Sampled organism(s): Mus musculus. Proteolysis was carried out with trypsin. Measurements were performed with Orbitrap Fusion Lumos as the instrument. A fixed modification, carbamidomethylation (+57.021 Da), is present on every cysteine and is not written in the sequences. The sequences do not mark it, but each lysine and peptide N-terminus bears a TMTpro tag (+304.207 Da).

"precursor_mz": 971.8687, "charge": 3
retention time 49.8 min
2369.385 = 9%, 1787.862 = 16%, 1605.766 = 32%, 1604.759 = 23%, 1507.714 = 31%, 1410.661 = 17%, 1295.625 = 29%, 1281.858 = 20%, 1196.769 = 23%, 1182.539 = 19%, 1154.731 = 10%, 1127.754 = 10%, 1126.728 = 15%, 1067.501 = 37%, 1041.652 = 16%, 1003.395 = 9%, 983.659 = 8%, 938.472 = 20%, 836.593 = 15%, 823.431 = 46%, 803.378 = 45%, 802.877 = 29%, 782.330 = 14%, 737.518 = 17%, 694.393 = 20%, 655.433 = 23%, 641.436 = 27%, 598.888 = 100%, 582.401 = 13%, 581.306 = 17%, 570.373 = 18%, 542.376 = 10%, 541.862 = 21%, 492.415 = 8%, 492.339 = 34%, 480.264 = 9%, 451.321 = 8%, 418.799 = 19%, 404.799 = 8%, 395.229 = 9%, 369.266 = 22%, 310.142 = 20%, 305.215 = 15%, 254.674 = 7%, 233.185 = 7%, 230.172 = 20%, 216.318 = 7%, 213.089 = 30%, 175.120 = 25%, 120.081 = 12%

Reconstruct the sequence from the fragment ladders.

Precursor: m/z 971.8687; charge: 3+; neutral mass: 2912.584 Da.

y series, C-terminal end first, starting from the mass of water plus a proton (19.018):
y1 175.120: +156.102 = R
y? 480.264: +305.144 = a stretch of undetermined residues
y? 581.306: +101.042 = T
y? 694.393: +113.087 = L/I
y? 823.431: +129.038 = E
y? 938.472: +115.041 = D
y? 1067.501: +129.029 = E
y? 1182.539: +115.038 = D
y? 1295.625: +113.086 = L/I
y? 1410.661: +115.036 = D
y? 1507.714: +97.053 = P
y? 1604.759: +97.045 = P
End of the y ladder to MH+: 1308.83 = a stretch of undetermined residues

Starting from a proton (1.007), the b series reads from the N-terminus:
b1 737.518: +736.511 = K(+304.21) with the terminal +304.21
b2 836.593: +99.075 = V
b3 983.659: +147.066 = F
b? 1196.769: +213.110 = tentatively G + R, or N + V, order unknown

The complement of y 1604.759 lies 113.07 from b 1196.769: L/I

From these steps alone: KVF[213.110]LPPDLDEDELT[305.144]R. Leu and Ile weigh the same, so both are written L.

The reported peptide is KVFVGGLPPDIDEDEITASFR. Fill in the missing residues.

213.110 = VGG (calculated 213.111)
305.144 = ASF (calculated 305.138)
Calculated mass 2912.578 Da; observed 2912.584 Da.

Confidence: near certain
Interpreted peaks:
y1 +R: 175.120
y4 +ASF: 480.264
y5 +T: 581.306
y6 +I: 694.393
y7 +E: 823.431
y8 +D: 938.472
y9 +E: 1067.501
y10 +D: 1182.539
y11 +I: 1295.625
y12 +D: 1410.661
y13 +P: 1507.714
y14 +P: 1604.759
y14++: 802.877
b1 +K: 737.518
b1++: 369.266
b2 +V: 836.593
b2++: 418.799
b3 +F: 983.659
b3++: 492.339
b4++ +V: 541.862
b5++ +G: 570.373
b6 +G: 1196.769
b6++: 598.888
b7++ +L: 655.433
internal PD: 213.089
internal PPD: 310.142
immonium F: 120.081
intact tag: 305.215
y14++ 13C: 803.378
y14 13C: 1605.766